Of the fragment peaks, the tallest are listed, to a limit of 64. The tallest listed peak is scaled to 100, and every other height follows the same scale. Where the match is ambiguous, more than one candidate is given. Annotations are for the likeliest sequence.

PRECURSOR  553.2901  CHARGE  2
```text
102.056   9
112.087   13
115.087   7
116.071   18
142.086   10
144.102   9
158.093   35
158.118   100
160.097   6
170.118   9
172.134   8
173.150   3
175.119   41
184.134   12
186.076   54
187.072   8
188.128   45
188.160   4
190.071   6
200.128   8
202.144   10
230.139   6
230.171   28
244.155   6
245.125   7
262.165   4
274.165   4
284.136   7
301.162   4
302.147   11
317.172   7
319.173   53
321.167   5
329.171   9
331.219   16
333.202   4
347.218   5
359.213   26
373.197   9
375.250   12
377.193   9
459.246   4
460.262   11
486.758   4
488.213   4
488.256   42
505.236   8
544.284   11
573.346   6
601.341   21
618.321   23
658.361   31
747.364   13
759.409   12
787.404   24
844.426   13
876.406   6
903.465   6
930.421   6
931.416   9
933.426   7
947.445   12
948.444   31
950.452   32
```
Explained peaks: 175.119: y1+ +R; 319.173: y3+ +GS; 505.236: y5+ +GE; 618.321: y6+ +L; 747.364: y7+ +E; 359.213: b1+ +[TMT6plex]-E; 488.256: b2+ +E; 601.341: b3+ +L; 658.361: b4+ +G; 787.404: b5+ +E; 844.426: b6+ +G; 158.093: y1-NH3+; 245.125: y2-NH3+; 301.162: y3-H2O+; 302.147: y3-NH3+; 488.213: y5-NH3+; 331.219: a1+; 460.262: a2+; 573.346: a3+; 759.409: a5+; 544.284: prec-H2O++; 187.072: internal GE; 102.056: imm(E); 112.087: imm(R-NH3); 230.171: tag ion
Potential peptides:
* [TMT6plex]-EELGEGSR (prob. 99%)
Mods: a TMT 6/10/11-plex tag on the N-terminus
Precursor mass error: +3.8 ppm
Backbone bonds with an ion: 7 of 7
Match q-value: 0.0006
Species: Mus musculus
Neutral mass: 1104.566 Da
Order not fixed by the main ion series: none

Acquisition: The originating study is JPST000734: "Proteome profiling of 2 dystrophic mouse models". The origin of the sample is Mus musculus. Experimental condition: strain: C57BL/6 background; material: tibialis anterior muscle; health: mixed: healthy and Duchenne muscular dystrophy models; multiplexed genotypes: wild type, mdx, mdx52 (3 mice each); fraction: IEF fraction 27. Protease used: trypsin. Spectra from Q Exactive, fragmentation method HCD.